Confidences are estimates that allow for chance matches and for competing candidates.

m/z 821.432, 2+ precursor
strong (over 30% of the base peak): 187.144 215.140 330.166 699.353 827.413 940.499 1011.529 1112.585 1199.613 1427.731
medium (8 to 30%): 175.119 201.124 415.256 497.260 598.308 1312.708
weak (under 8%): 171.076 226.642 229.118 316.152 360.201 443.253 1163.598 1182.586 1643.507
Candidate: TIDISTALQTTHNAR
Chance of being right: 99%
Matched intensity: 97%
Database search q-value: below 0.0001
Order taken from the database: T1-I2, N13-A14
Fragment assignments:
- 175.119: y1
- 187.144: a2
- 201.124: int. IS
- 215.140: b2
- 229.118: int. ID
- 316.152: int. DIS
- 330.166: b3
- 360.201: y3
- 415.256: a4
- 443.253: b4
- 497.260: y4
- 598.308: y5
- 699.353: y6
- 827.413: y7
- 940.499: y8
- 1011.529: y9
- 1112.585: y10
- 1182.586: y11-NH3
- 1199.613: y11
- 1312.708: y12
- 1427.731: y13

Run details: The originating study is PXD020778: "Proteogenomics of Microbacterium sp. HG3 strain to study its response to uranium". Species of origin: Microbacterium sp. Recorded for this sample: strain: HG3. The peptides result from digestion with trypsin. The instrument was Q Exactive HF.